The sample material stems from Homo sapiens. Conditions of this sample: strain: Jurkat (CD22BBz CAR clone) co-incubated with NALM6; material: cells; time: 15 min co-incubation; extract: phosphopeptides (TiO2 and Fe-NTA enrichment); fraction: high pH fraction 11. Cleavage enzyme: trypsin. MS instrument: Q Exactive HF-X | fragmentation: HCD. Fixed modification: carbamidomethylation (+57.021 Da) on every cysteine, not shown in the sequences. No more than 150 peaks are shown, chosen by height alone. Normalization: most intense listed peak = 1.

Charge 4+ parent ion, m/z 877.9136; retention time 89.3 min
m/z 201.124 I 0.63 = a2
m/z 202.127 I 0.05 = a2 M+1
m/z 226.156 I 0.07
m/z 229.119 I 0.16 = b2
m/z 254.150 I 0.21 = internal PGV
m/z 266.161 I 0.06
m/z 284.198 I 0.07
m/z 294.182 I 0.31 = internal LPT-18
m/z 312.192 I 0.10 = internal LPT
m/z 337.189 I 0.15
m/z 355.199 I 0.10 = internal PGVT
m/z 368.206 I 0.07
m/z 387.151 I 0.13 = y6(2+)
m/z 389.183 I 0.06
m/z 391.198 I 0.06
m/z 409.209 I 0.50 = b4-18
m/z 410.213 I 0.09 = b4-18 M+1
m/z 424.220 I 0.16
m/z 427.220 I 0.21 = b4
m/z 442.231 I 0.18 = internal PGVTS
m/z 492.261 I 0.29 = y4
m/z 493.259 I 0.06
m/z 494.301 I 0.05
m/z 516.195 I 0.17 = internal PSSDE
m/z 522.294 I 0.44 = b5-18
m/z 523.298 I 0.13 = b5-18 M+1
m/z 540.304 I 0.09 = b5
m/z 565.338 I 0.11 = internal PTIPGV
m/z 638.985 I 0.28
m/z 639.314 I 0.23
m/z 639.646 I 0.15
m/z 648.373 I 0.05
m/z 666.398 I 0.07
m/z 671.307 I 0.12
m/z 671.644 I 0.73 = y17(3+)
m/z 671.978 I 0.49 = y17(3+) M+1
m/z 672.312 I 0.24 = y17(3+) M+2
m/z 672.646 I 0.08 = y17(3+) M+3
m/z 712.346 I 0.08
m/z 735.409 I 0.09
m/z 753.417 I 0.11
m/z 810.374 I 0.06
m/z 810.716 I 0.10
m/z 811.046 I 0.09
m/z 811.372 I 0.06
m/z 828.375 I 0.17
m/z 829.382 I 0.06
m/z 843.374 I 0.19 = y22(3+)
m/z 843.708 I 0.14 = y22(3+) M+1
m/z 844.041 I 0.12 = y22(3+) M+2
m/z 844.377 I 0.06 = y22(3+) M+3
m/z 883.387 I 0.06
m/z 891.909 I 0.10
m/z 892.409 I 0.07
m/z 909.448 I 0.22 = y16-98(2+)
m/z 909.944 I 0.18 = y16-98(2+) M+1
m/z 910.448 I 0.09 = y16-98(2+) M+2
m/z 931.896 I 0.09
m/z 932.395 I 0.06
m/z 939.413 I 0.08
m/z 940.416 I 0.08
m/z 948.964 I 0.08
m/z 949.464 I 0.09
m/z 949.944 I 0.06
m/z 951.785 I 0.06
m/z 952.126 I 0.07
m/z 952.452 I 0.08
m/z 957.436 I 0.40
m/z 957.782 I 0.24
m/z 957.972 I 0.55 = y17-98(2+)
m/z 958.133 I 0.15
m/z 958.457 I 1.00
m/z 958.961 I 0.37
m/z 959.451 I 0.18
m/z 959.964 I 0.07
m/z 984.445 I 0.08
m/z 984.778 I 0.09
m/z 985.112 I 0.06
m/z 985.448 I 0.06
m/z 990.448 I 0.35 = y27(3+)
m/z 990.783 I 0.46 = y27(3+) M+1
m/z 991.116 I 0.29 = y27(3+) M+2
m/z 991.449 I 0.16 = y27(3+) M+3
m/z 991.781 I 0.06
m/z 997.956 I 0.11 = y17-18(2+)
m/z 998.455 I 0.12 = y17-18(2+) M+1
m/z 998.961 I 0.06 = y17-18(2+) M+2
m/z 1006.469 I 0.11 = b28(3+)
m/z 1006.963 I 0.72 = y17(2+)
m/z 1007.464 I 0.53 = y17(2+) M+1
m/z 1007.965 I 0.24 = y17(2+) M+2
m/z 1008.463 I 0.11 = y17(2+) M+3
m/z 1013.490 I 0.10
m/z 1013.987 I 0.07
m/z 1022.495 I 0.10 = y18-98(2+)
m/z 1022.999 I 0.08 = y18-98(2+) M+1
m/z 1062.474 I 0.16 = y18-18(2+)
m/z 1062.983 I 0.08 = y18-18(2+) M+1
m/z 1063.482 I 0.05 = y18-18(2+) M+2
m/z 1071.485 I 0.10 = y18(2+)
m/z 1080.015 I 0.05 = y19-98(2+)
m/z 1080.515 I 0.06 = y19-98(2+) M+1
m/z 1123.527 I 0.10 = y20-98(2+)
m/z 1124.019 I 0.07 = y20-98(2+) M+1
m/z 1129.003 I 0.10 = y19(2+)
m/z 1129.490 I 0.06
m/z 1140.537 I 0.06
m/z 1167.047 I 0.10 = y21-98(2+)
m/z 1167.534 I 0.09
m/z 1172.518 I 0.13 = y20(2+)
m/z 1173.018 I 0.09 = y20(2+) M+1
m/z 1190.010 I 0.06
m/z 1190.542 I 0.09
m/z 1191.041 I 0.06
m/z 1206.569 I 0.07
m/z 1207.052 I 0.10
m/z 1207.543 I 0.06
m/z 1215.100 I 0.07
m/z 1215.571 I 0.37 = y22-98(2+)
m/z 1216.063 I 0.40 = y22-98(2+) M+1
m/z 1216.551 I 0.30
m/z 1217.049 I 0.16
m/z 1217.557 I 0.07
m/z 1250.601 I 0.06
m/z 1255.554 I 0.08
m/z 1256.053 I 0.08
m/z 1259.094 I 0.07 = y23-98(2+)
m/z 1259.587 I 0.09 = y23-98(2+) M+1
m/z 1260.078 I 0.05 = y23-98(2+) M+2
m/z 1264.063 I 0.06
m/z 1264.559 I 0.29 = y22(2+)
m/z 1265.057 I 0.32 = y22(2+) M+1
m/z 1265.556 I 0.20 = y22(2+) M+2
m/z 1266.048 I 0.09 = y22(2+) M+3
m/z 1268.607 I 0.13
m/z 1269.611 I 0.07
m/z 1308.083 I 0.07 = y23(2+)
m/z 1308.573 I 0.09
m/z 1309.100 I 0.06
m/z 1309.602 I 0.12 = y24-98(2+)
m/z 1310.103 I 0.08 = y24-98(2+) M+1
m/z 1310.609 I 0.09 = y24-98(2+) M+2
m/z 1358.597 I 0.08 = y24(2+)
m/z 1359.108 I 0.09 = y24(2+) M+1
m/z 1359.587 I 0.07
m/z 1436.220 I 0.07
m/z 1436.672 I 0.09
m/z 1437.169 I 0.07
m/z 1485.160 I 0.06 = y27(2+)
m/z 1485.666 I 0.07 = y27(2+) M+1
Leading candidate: DLPTIPGVTSPSSDEPPMEASQSHLR(+6)NS(ph)PEDK(+4) (uncertain, 55%); alternatively DLPTIPGVTSPSSDEPPMEAS(ph)QSHLR(+6)NSPEDK(+4) (outside chance, 25%); alternatively DLPTIPGVTSPSSDEPPMEASQS(ph)HLR(+6)NSPEDK(+4) (outside chance, 15%)
The peaks do not settle the modification site.
Protein's organism: Homo sapiens
Neutral mass: 3507.625 Da